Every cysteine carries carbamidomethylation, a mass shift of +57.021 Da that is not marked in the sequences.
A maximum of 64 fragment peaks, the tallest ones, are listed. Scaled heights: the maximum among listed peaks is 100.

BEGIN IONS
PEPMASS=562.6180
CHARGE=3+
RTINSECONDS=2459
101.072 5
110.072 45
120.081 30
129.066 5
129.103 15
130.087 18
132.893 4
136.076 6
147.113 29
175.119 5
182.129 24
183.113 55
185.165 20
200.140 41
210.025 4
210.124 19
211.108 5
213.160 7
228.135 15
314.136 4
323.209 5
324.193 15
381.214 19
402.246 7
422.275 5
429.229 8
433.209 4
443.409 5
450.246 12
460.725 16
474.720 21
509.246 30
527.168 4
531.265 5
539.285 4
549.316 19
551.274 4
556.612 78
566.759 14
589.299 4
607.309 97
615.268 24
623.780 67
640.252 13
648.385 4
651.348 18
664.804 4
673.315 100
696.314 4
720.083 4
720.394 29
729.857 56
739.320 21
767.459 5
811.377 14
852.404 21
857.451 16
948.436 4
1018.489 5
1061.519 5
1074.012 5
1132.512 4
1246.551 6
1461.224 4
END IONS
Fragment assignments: 101.072 [a1] | 110.072 [immonium H] | 120.081 [immonium F] | 129.103 [y1-H2O] | 130.087 [y1-NH3] | 147.113 [y1] | 185.165 [int. VI-CO] | 200.140 [a2] | 210.124 [b2-H2O] | 211.108 [b2-NH3] | 213.160 [int. VI] | 228.135 [b2] | 314.136 [int. PES] | 323.209 [b3-H2O] | 324.193 [b3-NH3] | 381.214 [y3] | 422.275 [b4-H2O] | 429.229 [y7(2+)] | 474.720 [b8-H2O(2+)] | 509.246 [y8(2+)] | 527.168 [int. NDCH] | 531.265 [b9-H2O(2+)] | 556.612 [precursor-H2O(3+)] | 566.759 [y9(2+)] | 589.299 [y5-H2O] | 607.309 [y5] | 615.268 [y10-NH3(2+)] | 623.780 [y10(2+)] | 651.348 [b6-H2O] | 664.804 [y11-NH3(2+)] | 673.315 [y11(2+)] | 720.394 [y6] | 729.857 [y12(2+)] | 811.377 [b7-H2O] | 857.451 [y7] | 948.436 [b8-H2O] | 1061.519 [b9-H2O] | 1132.512 [y9] | 1246.551 [y10]
Leading candidate: QVIVNDCHLPESFK (very strong)
Molecular formula: C74H116N20O23S
Precursor error: +4.7 ppm
Protein's organism: Homo sapiens
Residues whose order the peaks leave open: Q1-V2, P10-E11, S12-F13

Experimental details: Species sampled: Homo sapiens. Experimental condition: strain: U2OS; material: cells; method: Q Exactive HF; fraction: F3. Digested with trypsin. Fragmented by HCD.